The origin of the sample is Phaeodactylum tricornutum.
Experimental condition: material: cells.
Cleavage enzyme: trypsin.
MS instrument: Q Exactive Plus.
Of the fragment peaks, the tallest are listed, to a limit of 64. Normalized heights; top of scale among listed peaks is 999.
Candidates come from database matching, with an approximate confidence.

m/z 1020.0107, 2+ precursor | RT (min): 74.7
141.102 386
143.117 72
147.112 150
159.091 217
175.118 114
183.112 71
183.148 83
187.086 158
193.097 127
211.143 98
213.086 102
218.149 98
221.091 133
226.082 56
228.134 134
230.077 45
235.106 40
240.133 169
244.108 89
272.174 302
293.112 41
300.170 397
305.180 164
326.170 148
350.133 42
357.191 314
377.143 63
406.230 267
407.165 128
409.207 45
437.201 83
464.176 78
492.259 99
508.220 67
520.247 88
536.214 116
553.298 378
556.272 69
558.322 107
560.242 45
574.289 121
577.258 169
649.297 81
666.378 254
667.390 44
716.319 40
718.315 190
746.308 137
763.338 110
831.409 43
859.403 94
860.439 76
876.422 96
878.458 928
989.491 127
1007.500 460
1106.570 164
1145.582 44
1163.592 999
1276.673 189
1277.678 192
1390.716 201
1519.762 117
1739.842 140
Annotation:
147.112,y1
159.091,immonium W
193.097,internal-GY-CO
213.086,internal-PD
218.149,y2
221.091,internal-GY
228.134,internal-NL
244.108,internal-WG
272.174,a2
293.112,internal-YE
300.170,b2
305.180,y3
326.170,internal-VEP
350.133,internal-GYE
357.191,b3
406.230,y4
464.176,internal-GYEN
536.214,internal-WGYE
553.298,y5
574.289,internal-PDIFT
649.297,b5
666.378,y6
746.308,b6-NH3
763.338,b6
859.403,b7-NH3
876.422,b7
878.458,y8
989.491,y9-H2O
1007.500,y9
1106.570,y10
1145.582,y11-H2O
1163.592,y11
1276.673,y12
1277.678,y12+i
1390.716,y13
1519.762,y14
1739.842,y16
Possible peptides:
1. LWGYENLGVEPDIFTSAK - 0.99
Modifications: none
Formula: C95H139N21O29
Precursor error: +1.0 ppm
Cleavages seen: 15 of 17
Source protein: acetylornithine transaminase (PHATRDRAFT_50577, B7GEJ6)